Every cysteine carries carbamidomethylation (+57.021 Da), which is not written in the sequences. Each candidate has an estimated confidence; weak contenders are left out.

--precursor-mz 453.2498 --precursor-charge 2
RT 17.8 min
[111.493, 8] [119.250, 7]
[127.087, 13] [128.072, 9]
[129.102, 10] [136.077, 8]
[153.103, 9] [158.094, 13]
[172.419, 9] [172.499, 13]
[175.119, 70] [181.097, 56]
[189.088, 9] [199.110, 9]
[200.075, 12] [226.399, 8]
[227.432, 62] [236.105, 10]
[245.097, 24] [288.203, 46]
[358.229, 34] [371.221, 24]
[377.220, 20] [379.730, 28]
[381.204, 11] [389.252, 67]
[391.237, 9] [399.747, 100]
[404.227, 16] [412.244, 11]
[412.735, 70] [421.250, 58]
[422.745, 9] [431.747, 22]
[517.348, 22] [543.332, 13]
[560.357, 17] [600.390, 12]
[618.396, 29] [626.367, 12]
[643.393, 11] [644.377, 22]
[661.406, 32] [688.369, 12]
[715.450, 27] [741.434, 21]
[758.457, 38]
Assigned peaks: 175.119 y1, 389.252 y3, 421.250 precursor-64(2+), 181.097 b2-64, 288.203 y2, 758.457 y6, 661.406 y5, 379.730 y6(2+), 245.097 b2, 371.221 y6-17(2+), 644.377 y5-17, 741.434 y6-17, 560.357 y4, 543.332 y4-17, 158.094 y1-17, 643.393 y5-18
Suggested sequence: M[Oxidation]PTK[Carbamyl]TLR
Conf.: 0.90
Mods: oxidation on M1 and carbamylation on K4
Monoisotopic mass: 904.4800 Da
Matched intensity: 47%
Bonds covered: 6 of 6
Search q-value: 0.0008
From protein: Small ribosomal subunit protein uS10 (RPS20, P60866)
Location: 56-62
Taxon: Homo sapiens
Order not shown by the fragments: none

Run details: Taxon: Homo sapiens. HEK293T nuclei treated with DNase/RNase, washed with 2 M NaCl and 4% sarcosyl, ultracentrifuged to an insoluble inclusion fraction; trypsin digestion; label-free LC-MS/MS. Sample conditions: strain: HEK293T; material: cells; genotype: nuclear polyG-EGFP overexpression; treatment: transfection with polyG-EGFP plasmid; time: 48 hours post transfection; extract: purified sarcosyl-insoluble inclusion fraction. Digested with trypsin. MS/MS on timsTOF Pro, fragmentation by HCD.